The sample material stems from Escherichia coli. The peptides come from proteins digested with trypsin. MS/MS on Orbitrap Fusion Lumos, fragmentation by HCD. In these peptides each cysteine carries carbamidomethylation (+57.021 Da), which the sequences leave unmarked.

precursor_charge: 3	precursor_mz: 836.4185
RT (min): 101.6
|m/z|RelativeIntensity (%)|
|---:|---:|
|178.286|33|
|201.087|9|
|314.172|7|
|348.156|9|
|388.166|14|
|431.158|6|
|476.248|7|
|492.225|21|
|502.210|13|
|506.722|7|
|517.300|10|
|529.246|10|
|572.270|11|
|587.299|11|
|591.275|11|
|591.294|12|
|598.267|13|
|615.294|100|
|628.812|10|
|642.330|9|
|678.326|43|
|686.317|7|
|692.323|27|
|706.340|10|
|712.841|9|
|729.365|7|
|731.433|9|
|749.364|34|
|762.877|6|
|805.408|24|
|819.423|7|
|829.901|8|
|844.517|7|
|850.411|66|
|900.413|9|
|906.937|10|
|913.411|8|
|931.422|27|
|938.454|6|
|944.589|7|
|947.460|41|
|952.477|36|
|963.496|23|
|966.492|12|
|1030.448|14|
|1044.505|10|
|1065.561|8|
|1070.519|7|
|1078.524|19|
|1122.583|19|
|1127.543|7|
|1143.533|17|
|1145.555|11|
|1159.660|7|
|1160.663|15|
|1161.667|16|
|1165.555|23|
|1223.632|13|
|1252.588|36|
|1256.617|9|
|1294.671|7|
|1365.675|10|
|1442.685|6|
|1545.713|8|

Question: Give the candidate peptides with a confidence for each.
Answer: WDEVGVDVVAE[Methyl]ATGLFLTDETAR (probable)

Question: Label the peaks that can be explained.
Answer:
- b3, 431.158
- y4, 476.248
- y5, 591.275
- b6, 686.317
- y6, 692.323
- y7, 805.408
- b8, 900.413
- y8, 952.477
- y9, 1065.561
- b10, 1070.519
- y10, 1122.583
- y11, 1223.632
- y12, 1294.671
- b14, 1442.685

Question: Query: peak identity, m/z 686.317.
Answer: m/z 686.317: b6, the first 6 residues (WDEVGV), charge 1+.

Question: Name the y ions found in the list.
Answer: y4, y5, y6, y7, y8, y9, y10, y11 and y12.

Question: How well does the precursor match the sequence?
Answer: m/z (calc) = 836.4149; error = +4.4 ppm.

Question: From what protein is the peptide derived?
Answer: Glyceraldehyde-3-phosphate dehydrogenase A (gapA, P0A9B4), residues 85 to 107.